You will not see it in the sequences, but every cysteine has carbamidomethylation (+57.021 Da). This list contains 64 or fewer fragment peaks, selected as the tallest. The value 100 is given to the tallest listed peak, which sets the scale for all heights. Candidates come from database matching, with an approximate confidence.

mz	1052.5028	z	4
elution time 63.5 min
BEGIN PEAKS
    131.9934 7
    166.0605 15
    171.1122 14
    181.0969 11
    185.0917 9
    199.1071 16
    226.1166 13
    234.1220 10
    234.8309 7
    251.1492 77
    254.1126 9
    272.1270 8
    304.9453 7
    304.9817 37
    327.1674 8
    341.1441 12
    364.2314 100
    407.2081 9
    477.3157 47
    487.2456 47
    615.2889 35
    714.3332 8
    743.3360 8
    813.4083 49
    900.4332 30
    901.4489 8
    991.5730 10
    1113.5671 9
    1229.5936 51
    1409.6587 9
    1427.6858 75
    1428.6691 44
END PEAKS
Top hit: IHLLPDLLQQSHSSSTSSTSSSPSSSQPTPTMSPQTPQDK, 0.60
Measured neutral mass: 4205.982 Da
Ion assignments: {"364.2314": "b3", "251.1492": "b2", "1427.6858": "y13", "1229.5936": "y11", "813.4083": "y7", "477.3157": "b4", "487.2456": "y4", "615.2889": "y11(2+)", "900.4332": "y8", "199.1071": "int. PT", "171.1122": "int. PT-28", "226.1166": "int. QP", "341.1441": "int. PQD", "181.0969": "int. PT-18", "185.0917": "int. SP", "1409.6587": "y13-18", "407.2081": "y7(2+)", "714.3332": "y13(2+)", "327.1674": "int. QPT"}

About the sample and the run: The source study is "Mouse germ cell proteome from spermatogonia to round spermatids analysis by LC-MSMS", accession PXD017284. Species of origin: Mus musculus. Experimental condition: material: male germ cells; fraction: fraction 4. The protein sample was treated with trypsin for digestion. Data were collected with HCD fragmentation on Q Exactive HF.